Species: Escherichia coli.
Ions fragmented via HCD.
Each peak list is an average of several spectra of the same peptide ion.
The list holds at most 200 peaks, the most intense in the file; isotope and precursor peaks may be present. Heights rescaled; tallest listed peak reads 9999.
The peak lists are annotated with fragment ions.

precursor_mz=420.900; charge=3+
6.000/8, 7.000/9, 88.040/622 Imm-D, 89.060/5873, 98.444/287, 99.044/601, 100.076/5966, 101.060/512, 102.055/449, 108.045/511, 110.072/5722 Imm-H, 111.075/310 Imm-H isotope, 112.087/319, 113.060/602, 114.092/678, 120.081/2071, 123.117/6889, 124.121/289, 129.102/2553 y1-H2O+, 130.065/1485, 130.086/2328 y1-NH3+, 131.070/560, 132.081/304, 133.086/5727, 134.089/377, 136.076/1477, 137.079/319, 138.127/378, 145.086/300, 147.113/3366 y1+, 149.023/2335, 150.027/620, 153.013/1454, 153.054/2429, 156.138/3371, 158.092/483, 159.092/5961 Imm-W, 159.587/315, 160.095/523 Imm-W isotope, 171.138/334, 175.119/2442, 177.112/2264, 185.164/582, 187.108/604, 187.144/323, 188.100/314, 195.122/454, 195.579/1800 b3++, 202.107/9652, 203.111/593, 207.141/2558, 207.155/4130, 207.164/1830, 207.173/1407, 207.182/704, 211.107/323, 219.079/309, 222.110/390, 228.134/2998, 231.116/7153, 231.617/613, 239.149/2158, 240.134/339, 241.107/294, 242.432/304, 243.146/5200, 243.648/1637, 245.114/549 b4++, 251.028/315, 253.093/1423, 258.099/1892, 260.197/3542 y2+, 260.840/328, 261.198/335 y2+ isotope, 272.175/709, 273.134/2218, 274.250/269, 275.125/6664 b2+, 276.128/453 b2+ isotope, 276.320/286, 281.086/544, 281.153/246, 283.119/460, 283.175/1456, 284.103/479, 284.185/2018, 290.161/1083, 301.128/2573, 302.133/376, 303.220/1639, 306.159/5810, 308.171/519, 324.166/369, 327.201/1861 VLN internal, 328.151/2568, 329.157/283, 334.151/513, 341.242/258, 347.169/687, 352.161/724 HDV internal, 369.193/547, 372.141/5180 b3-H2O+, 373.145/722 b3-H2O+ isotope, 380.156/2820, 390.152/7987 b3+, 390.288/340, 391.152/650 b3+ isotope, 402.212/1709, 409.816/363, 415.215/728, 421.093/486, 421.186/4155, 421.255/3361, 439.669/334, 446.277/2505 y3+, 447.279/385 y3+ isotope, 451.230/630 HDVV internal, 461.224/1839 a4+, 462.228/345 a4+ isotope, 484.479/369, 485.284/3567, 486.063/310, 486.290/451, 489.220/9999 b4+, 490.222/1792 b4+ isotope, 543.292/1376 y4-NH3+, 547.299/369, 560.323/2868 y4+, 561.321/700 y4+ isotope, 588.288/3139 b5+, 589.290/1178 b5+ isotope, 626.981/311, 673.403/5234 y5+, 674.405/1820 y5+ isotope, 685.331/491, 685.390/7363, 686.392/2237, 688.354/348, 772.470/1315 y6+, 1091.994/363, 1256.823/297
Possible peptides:
  HHDVVLNWLK (prob. 99%)
Mods: none
Elemental formula: C59H89N17O14
Explained intensity: 36%
From protein: Peroxiredoxin Bcp (bcp, P0AE52)
Species: Escherichia coli
Order not shown by the fragments: none